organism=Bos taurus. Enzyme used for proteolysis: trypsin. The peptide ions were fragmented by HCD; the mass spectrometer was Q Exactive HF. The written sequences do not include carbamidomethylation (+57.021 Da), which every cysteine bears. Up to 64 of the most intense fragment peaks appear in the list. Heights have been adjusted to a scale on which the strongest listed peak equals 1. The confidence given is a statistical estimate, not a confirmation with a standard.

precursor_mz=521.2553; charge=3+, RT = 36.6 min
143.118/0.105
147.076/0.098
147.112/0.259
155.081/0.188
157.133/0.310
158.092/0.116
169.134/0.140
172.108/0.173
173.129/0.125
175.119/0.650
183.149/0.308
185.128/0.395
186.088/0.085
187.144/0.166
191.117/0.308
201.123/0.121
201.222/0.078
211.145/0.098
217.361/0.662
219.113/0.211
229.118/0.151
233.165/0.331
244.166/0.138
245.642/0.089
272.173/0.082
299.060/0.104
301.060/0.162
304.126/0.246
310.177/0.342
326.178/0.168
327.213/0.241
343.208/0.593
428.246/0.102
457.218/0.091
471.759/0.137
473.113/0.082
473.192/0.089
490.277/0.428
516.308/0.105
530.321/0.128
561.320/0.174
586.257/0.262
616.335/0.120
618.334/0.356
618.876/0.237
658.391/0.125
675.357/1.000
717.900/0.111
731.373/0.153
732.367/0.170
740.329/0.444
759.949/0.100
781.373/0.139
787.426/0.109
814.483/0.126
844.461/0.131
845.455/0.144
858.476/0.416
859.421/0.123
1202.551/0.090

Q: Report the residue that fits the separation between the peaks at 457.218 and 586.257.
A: It works out to 129.039, which fits glutamate (E) (residue mass 129.043).

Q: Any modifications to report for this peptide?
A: None to report.

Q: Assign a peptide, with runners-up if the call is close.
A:
* GGARDEPGFGGAFPAR	confident, 99%

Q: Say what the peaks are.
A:
a3	158.092
y3++	172.108
y1	175.119
b3	186.088
y4++	245.642
y3	343.208
b5	457.218
y4	490.277
y5	561.320
b6	586.257
y6	618.334
y7	675.357
b8	740.329
precursor++	781.373
y12-H2O	1202.551

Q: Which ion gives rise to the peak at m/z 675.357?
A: m/z 675.357 is labelled y7, which refers to the last 7 residues (GGAFPAR), charge 1+.

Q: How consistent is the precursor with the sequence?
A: A theoretical m/z of 521.2551 puts the error at +0.5 ppm.

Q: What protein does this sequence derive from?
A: Mitochondrial outer membrane protein SLC25A46 (SLC25A46, A0AAA9SRY9), residues 16 to 31.

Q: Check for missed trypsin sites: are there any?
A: Missed after R4; count 1.